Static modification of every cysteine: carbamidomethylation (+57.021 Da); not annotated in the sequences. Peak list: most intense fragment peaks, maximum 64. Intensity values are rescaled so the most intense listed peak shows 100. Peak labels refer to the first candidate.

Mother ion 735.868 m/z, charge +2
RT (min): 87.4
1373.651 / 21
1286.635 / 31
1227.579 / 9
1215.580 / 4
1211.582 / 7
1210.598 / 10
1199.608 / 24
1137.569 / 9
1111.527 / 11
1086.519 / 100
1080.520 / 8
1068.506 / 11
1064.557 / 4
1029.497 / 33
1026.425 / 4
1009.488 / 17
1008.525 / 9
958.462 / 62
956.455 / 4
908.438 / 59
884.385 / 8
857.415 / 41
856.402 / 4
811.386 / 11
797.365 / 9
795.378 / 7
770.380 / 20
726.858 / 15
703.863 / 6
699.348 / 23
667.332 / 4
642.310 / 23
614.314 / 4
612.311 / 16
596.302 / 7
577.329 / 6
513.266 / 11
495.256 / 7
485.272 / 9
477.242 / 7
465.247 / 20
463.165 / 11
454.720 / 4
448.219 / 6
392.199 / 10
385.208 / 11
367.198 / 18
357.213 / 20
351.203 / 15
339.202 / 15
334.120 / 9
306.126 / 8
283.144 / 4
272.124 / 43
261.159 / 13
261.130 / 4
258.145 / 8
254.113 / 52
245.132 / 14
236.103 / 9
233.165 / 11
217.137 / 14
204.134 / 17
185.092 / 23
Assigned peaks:
ion	m/z
y2	204.134
y3	351.203
y4	465.247
y5	612.311
y6	699.348
y7	770.380
y8	857.415
y9	958.462
y10	1029.497
y11	1086.519
y12	1199.608
y13	1286.635
b2	185.092
b3	272.124
b4	385.208
b6	513.266
b7	614.314
y4-17	448.219
y11-18	1068.506
b3-18	254.113
b4-18	367.198
b6-18	495.256
b7-18	596.302
a4	357.213
a6	485.272
p-18^2+	726.858
internal-SLG	258.145
Possible sequences:
1) PSSLGATSASFNFGK [99%]
Modifications: none
Chemical formula: C65H99N17O22
Source protein: Nuclear pore complex protein Nup50 (NUP50, Q9UKX7)

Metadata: Sampled organism(s): Homo sapiens. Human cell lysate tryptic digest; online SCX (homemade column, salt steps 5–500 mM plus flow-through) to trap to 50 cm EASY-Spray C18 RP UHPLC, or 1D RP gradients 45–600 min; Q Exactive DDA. Experimental condition: run type: fraction series; material: cell lysate tryptic digest; method: 2D SCX-RP UHPLC-MS/MS, long gradients; fraction: SCX 20 mM salt step. Fragmentation technique: HCD.